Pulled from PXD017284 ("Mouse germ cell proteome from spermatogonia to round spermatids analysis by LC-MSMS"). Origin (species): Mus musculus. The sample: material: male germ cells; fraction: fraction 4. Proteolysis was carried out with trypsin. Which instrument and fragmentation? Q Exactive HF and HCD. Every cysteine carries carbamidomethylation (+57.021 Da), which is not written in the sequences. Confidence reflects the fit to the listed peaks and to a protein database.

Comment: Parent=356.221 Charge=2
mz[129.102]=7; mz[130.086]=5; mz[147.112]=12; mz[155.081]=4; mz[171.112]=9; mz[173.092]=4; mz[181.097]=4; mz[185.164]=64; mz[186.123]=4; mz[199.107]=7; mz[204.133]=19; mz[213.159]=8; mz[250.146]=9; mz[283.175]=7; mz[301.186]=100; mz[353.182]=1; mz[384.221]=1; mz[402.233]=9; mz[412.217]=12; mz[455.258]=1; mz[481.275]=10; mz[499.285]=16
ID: VIPTPGK
ID confidence: near certain, 98%
Not ruled out: none
Mods: none
Formula: C33H58N8O9
Share of listed intensity explained: 94%
Measured neutral mass: 710.427 Da
Order taken from the database: V1-I2
Fragment assignments:
mz[129.102]=7 y1-H2O; mz[130.086]=5 y1-NH3; mz[147.112]=12 y1; mz[155.081]=4 int. PG; mz[171.112]=9 int. PT-CO; mz[173.092]=4 ?; mz[181.097]=4 int. PT-H2O; mz[185.164]=64 a2; mz[186.123]=4 y2-H2O; mz[199.107]=7 int. PT; mz[204.133]=19 y2; mz[213.159]=8 b2; mz[250.146]=9 y5^2+; mz[283.175]=7 y3-H2O; mz[301.186]=100 y3; mz[353.182]=1 int. PTPG; mz[384.221]=1 y4-H2O; mz[402.233]=9 y4; mz[412.217]=12 ?; mz[455.258]=1 ?; mz[481.275]=10 y5-H2O; mz[499.285]=16 y5